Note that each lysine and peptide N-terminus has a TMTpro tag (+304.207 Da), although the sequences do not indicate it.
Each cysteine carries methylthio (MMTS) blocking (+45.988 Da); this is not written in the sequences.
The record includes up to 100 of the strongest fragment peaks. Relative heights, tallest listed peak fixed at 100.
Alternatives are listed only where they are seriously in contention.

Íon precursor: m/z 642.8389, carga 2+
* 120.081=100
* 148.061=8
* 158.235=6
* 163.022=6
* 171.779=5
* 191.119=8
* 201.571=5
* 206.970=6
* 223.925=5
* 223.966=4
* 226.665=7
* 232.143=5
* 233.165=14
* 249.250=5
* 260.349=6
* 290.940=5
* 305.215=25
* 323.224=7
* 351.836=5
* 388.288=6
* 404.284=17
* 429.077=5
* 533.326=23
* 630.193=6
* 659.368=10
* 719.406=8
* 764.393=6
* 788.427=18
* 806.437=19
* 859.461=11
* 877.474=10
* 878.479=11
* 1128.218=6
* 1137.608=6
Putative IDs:
1) VEWSAFLE | confident
Mods: only the fixed ones; Chemical formula: C55[13C]7H90N10[15N]2O17; Theoretical neutral mass: 1283.6722 Da; Intensity explained: 64%; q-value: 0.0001; Protein match: Multifunctional methyltransferase subunit TRM112-like protein (TRMT112, Q9UI30); Protein positions: 49-56; Protein's organism: Homo sapiens; Precursor neutral mass: 1283.663 Da; Specificity: one end was not made by the enzyme; Residues the ladder does not order: F6-L7
Peak annotations:
120.08: immonium F
148.06: y1
305.22: whole tag
404.28: b1
533.33: b2
719.41: b3
788.43: b4-H2O
806.44: b4
859.46: b5-H2O
877.47: b5
878.48: b5 13C

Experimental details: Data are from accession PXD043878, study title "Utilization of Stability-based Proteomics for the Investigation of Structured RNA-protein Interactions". The sample comes from Homo sapiens. The sample: strain: LNCaP; material: nuclear lysate. Enzyme: trypsin. Peptides were fragmented with HCD and the spectra were recorded on Orbitrap Exploris 480.